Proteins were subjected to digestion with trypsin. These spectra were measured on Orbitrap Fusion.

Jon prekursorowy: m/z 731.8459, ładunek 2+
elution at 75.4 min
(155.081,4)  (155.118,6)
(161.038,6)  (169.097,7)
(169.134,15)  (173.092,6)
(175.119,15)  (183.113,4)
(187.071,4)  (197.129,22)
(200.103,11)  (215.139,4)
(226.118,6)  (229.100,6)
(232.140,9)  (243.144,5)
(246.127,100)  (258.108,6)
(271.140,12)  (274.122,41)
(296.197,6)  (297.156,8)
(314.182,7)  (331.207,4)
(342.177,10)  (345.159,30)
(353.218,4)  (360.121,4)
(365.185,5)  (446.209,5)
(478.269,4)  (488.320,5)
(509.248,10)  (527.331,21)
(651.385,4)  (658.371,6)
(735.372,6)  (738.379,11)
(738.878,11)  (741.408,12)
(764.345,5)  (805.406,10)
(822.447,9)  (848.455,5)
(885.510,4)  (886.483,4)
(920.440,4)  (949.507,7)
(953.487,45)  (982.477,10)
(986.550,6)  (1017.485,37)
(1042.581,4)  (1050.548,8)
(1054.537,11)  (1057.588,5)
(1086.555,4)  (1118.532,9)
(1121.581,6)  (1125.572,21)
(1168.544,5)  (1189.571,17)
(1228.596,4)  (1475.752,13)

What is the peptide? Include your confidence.
C[Carbamidomethyl]IATPDM[Oxidation]MPVVGR - 95%; alternatively C[Carbamidomethyl]IATPDMM[Oxidation]PVVGR - 5%

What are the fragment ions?
155.081: internal-AT-H2O
169.134: internal-PV-CO
173.092: internal-AT
175.119: y1
197.129: internal-PV
229.100: internal-MP
232.140: y2
246.127: a2
274.122: b2
296.197: internal-PVV
314.182: y3-NH3
331.207: y3
345.159: b3
353.218: internal-PVVG
360.121: internal-PDM[Oxidation]
446.209: b4
509.248: y9++
527.331: y5
658.371: y6
741.408: y7-CH4SO
805.406: y7
920.440: y8
953.487: y9-CH4SO
1017.485: y9
1054.537: y10-CH4SO
1118.532: y10
1125.572: y11-CH4SO
1189.571: y11

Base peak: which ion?
Identity of m/z 246.127: a2 - the first 2 residues (CI), charge 1+, minus CO.

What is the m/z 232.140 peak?
Peak at m/z 232.140, assigned y2: the last 2 residues (GR), charge 1+.

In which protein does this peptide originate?
Large ribosomal subunit protein uL1 (rplA, Q5LMQ0, Ruegeria pomeroyi), residues 114 to 126.